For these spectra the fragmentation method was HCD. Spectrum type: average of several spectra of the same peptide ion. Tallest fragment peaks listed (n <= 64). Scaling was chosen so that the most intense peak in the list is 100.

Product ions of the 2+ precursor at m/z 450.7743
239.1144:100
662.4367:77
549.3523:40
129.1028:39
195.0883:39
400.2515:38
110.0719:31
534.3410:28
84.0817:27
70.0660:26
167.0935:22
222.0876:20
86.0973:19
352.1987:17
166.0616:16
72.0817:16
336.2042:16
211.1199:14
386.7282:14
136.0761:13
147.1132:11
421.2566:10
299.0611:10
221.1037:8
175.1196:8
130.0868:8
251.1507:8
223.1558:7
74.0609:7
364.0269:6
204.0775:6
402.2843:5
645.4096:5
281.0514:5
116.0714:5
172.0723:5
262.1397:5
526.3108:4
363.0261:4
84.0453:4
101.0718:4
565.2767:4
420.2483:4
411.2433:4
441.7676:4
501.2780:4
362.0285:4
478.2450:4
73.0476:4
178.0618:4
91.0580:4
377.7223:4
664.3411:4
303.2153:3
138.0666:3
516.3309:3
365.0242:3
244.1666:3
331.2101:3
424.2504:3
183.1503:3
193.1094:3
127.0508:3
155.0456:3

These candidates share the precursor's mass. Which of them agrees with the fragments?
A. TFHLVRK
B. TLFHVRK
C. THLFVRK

C
b and y ions matched to peaks: 5 for A, 5 for B and 9 for C.

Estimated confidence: 99%
What each peak is:
239.11: b2
662.44: y5
549.35: y4
129.10: y1-H2O
400.25: y6^2
110.07: H immonium
84.08: K-NH3 immonium
86.10: L/I immonium
352.20: b3
72.08: V immonium
211.12: a2
147.11: y1
221.10: b2-H2O
130.09: y1-NH3
251.15: internal HL
223.16: internal HL-CO
74.06: a1
402.28: y3
645.41: y5-NH3
441.77: precursor-H2O^2
377.72: b6^2
303.22: y2
516.33: internal LFVR